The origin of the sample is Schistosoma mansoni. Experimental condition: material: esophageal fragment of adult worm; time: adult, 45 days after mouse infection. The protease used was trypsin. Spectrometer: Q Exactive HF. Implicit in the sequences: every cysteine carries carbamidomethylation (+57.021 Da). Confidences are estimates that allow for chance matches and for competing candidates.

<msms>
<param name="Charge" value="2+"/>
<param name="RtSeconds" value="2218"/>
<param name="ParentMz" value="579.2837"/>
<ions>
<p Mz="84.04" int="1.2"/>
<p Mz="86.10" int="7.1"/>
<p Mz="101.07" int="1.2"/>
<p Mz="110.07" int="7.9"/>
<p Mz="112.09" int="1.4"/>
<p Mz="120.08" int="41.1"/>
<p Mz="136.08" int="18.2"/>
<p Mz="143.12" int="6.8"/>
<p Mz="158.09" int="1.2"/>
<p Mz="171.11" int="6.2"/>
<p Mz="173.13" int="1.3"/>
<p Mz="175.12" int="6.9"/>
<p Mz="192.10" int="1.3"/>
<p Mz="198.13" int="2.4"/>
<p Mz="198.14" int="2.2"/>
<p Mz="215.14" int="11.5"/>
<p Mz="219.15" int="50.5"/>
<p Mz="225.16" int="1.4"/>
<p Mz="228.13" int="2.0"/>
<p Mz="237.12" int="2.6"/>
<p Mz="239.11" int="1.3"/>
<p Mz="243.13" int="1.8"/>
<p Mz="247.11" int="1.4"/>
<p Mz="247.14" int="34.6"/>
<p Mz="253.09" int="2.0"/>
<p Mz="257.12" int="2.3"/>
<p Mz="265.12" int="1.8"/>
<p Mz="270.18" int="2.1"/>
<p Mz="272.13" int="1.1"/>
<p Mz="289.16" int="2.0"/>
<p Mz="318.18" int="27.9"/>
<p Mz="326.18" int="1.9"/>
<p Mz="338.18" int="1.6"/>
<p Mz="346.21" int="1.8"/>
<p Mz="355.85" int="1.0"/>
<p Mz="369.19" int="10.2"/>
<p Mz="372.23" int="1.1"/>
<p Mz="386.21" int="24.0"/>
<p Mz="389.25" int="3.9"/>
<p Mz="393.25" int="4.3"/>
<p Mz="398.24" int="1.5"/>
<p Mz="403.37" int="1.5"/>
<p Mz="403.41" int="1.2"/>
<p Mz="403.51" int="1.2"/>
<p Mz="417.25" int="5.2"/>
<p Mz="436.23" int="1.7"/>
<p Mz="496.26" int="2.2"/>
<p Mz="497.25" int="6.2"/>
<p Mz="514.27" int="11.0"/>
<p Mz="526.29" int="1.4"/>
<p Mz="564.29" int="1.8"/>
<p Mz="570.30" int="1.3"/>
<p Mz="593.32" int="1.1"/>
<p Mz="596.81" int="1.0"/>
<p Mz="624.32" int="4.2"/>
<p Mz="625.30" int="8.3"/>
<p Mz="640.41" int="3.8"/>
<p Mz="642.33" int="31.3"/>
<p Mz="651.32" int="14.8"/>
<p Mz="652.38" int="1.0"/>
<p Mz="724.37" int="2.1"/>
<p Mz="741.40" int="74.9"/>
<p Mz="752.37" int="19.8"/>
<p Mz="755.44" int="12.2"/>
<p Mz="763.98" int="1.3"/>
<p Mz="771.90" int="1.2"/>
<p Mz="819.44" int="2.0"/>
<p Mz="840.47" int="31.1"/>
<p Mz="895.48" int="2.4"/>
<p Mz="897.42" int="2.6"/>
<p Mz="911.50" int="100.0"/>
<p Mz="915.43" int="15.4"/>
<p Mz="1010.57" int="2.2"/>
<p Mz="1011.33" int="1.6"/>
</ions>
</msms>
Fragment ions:
  84.04 imm(E-H2O)
  86.10 imm(L/I)
  101.07 imm(Q)
  112.09 imm(R-NH3)
  120.08 imm(F)
  136.08 imm(Y)
  158.09 y1-NH3
  175.12 y1
  215.14 a2
  243.13 b2
  272.13 y2-NH3
  289.16 y2
  436.23 y3
  564.29 y4
  651.32 y5
  752.37 y6
  897.42 y7-H2O
  915.43 y7
Proposed peptide: EIYTSQFNR (confidence 99%)
Elemental formula: C51H76N14O17; Intensity explained: 22%; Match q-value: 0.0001; Precursor neutral mass: 1156.553 Da; Residues the ladder does not order: E1-I2
Probably mixed in: FVAVVQQPGGR (2+, m/z 579.32): b2 247.14, b3 318.18, y4 386.21, b4 417.25, y5 514.27, y6 642.33, y7 741.40, y8 840.47, y9 911.50, y10 1010.57